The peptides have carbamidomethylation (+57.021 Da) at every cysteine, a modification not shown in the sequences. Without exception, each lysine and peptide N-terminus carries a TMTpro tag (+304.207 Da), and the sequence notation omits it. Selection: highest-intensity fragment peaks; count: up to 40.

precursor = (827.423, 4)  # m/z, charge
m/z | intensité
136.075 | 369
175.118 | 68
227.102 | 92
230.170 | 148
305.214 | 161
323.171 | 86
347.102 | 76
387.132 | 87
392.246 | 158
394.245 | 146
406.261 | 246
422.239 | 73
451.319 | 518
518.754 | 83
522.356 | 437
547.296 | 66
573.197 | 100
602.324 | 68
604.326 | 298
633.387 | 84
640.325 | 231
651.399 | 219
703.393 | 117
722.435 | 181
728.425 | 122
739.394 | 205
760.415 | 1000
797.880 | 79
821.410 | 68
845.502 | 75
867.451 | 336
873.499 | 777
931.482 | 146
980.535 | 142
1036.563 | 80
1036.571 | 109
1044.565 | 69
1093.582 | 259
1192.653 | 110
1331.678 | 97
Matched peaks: 451.319 y1, 522.356 y2, 651.399 y3, 722.435 y4, 392.246 b1, 604.326 b3, 703.393 b4, 760.415 b5, 873.499 b6, 1036.563 b7, 1093.582 b8, 1192.653 b9, 633.387 y3-H2O, 845.502 a6, 227.102 PE internal, 347.102 ECG internal, 387.132 PEC internal, 573.197 PECGE internal, 136.075 imm(Y), 305.214 intact tag
Assignment: SPDVGLYGVIPECGETYQSDLAEAK - 99%
Formula: C133[13C]14H230N30[15N]4O49S
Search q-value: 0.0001
Species: Mus musculus
Measured neutral mass: 3305.663 Da
Residues the ladder does not order: P2-D3, I10-L21
Probable second peptide in the scan: WNTDNTLGTEITVEDQLAR, charge 3, m/z 827.42; its peaks: 175.118 y1, 602.324 y5, 821.410 b4, 931.482 y8, 1044.565 y9, 1331.678 y12

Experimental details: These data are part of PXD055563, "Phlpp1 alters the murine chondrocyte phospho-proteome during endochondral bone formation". Source organism: Mus musculus. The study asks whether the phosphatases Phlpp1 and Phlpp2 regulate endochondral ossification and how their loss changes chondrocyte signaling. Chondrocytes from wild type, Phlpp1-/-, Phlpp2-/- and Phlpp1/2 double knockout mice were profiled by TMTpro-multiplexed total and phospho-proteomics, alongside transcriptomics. Sample details: material: chondrocytes; extract: total protein (unenriched); fraction: 08. Proteins were digested with trypsin. For these measurements the instrument was Orbitrap Fusion Lumos.